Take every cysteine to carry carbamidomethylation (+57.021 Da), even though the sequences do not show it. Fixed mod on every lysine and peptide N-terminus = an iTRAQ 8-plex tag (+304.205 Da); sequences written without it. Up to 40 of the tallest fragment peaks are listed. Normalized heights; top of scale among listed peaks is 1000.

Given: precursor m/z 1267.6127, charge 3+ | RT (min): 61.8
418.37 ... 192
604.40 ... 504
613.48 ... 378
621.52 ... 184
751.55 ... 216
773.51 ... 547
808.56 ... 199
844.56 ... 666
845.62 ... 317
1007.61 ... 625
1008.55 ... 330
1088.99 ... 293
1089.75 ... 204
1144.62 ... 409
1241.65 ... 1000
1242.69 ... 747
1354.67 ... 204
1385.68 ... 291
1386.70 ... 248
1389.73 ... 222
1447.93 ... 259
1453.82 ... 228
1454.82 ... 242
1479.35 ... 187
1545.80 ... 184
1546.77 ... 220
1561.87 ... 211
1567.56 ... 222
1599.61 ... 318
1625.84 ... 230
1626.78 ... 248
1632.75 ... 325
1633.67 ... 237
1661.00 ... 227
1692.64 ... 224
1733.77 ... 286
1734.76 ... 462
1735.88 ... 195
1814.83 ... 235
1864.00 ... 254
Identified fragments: y5 (613.48); y6 +C (773.51); y7 +A (844.56); y8 +Y (1007.61); y9 +H (1144.62); y10 +P (1241.65); y10(2+) (621.52); y12 +GS (1385.68); y13 +C (1545.80); y14 +S (1632.75); y15 +T (1733.77); y19(2+) (1088.99); y29(2+) (1599.61); y31(2+) +AD (1692.64); b1 +I (418.37); b3 +AD (604.40); b4 +F (751.55); b5 +G (808.56); b10 (1354.67); b11 +V (1453.82); b13 +GD (1625.84); b25(2+) (1479.35); y7+i (845.62); y8+i (1008.55); y10+i (1242.69); y12+i (1386.70); b11+i (1454.82); y13+i (1546.77); b13+i (1626.78); y14+i (1633.67)
Proposed peptide: IADFGM[+15.9949]ASLQVGDSLLETSCGSPHYACPEVIR - confident, 99%
Modifications: oxidation on M6; Formula: C156[13C]7H258N43[15N]O54S3; Calculated monoisotopic mass: 3799.8162 Da; Mass error: +0.0 ppm; Bond coverage: 17 of 31; Neutral mass: 3799.816 Da; Residues whose order the peaks leave open: A2-D3, M6-Q10, G12-D13, S14-E17, G21-S22, P28-R32

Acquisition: Source species: Rattus rattus. Recorded for this sample: material: INS-1E insulinoma cells; strain: INS-1E. Cleaved with trypsin. Instrument = LTQ Orbitrap Velos; fragmentation = CID. Fragment m/z values are accurate only to about 0.5.